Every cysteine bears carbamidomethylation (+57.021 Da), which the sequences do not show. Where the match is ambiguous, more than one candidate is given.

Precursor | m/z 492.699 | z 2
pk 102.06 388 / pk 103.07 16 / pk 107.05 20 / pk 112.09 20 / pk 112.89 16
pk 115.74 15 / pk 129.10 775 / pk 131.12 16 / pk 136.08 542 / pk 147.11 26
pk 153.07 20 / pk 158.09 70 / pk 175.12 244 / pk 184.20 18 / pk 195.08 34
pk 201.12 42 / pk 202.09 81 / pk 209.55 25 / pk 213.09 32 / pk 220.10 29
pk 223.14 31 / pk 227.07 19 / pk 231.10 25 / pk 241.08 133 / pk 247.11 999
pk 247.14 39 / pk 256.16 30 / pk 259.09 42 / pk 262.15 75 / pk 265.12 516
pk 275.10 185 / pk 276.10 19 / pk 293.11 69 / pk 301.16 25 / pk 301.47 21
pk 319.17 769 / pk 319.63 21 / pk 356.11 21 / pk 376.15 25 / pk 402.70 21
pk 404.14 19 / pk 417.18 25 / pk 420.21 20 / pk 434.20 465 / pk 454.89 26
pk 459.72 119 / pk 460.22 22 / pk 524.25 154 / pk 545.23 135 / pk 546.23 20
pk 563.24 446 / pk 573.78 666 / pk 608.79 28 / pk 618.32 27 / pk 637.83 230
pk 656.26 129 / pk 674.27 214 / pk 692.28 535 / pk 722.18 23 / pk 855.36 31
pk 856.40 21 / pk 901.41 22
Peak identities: y1 +R at 175.12 | y2 +S at 262.15 | y3 +G at 319.17 | y4 +D at 434.20 | y5 +E at 563.24 | y6 +E at 692.28 | b2 +EY at 293.11 | y1-17 at 158.09 | y3-18 at 301.16 | y4-17 at 417.18 | y5-18 at 545.23 | y6-18 at 674.27 | b2-18 at 275.10 | b3-18 at 404.14 | a1 at 102.06 | a2 at 265.12 | int. EE-28 at 231.10 | int. EE-18 at 241.08 | int. EE at 259.09 | immonium R-17 at 112.09 | immonium Y at 136.08
Suggested sequence: EYEEDGSR
Chance of being right: 0.99
Mods: none; Molecular formula: C39H57N11O19; Matched intensity: 56%; Bonds covered: 6 of 7; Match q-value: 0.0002; Species: Homo sapiens; Neutral mass: 983.383 Da

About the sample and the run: Sample source (organism): Homo sapiens. The protease here was trypsin. Instrument: Q Exactive HF.